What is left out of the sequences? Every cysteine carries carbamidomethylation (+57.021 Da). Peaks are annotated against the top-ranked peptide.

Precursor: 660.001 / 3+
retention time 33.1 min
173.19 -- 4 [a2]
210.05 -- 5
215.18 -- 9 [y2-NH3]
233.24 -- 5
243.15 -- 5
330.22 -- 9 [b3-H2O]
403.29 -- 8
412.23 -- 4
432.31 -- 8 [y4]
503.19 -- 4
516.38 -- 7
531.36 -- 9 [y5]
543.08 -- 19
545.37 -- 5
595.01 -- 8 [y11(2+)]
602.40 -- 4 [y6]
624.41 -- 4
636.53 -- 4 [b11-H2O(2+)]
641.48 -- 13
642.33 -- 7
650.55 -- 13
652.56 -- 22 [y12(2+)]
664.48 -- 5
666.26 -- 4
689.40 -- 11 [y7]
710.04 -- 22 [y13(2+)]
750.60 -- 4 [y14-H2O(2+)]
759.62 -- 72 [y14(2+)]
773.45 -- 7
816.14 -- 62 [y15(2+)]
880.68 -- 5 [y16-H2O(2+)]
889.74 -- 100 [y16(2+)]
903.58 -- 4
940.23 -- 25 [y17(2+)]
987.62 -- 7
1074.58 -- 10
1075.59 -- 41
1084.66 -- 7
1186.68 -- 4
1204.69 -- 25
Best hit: VTFIVDDRDVESAVAEGR
Conf.: 99%
Formula: C84H136N24O31
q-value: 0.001
Measured neutral mass: 1976.981 Da

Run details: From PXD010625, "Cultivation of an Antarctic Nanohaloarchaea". enzyme=trypsin. Run on Orbitrap Fusion Lumos. MS2 resolution: low (0.5 m/z tolerance).